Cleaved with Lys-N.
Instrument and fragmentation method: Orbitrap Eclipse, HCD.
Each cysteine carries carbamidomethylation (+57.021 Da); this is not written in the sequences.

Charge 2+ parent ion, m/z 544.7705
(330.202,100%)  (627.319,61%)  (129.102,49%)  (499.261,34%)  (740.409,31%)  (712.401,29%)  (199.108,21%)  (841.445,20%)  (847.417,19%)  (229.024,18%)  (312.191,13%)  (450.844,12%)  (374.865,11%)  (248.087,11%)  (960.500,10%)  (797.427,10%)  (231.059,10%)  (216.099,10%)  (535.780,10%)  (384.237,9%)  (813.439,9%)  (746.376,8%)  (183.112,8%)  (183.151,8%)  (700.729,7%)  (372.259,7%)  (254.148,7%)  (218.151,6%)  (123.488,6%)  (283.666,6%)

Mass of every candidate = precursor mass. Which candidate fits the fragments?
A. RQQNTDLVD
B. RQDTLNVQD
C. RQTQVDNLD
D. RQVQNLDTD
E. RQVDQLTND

Answer: E
Matched fragment ions of the b and y series: 0 for A, 0 for B, 0 for C, 1 for D and 6 for E.

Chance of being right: 99%
Annotated peaks:
m/z 248.087: y2 +ND
m/z 384.237: b3 +RQV
m/z 499.261: b4 +D
m/z 627.319: b5 +Q
m/z 740.409: b6 +L
m/z 841.445: b7 +T
m/z 231.059: y2-NH3